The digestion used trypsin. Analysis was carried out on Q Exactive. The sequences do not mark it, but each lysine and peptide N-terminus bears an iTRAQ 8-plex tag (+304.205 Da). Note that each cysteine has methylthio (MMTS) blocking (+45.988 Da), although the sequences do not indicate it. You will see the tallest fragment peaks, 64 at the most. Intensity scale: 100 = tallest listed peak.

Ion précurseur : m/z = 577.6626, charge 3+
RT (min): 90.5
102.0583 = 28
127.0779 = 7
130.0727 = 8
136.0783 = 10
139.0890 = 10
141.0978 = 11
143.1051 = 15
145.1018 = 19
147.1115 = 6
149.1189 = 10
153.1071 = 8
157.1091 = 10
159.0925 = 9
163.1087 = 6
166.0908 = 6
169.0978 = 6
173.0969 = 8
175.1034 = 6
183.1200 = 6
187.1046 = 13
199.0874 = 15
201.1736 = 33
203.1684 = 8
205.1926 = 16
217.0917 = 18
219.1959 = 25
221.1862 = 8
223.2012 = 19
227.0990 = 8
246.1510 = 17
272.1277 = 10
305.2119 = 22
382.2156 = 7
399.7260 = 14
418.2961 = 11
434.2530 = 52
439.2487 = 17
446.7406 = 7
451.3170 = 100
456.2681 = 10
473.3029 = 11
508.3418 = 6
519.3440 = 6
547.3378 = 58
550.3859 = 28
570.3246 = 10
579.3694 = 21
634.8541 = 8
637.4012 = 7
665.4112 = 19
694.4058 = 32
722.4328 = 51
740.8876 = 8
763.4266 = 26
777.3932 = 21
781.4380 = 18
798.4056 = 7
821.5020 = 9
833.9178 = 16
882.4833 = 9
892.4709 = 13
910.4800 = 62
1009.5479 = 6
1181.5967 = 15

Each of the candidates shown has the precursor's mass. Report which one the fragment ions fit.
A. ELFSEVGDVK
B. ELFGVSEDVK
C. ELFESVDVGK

A; ELFSEVGDVK.

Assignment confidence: very high
Peak annotations: 305.21 (intact tag), 434.25 (b1), 451.32 (y1), 519.34 (a2), 547.34 (b2), 550.39 (y2), 665.41 (y3), 694.41 (b3), 722.43 (y4), 763.43 (b4-H2O), 781.44 (b4), 821.50 (y5), 882.48 (a5), 892.47 (b5-H2O), 910.48 (b5), 1009.55 (b6), 1181.60 (b8)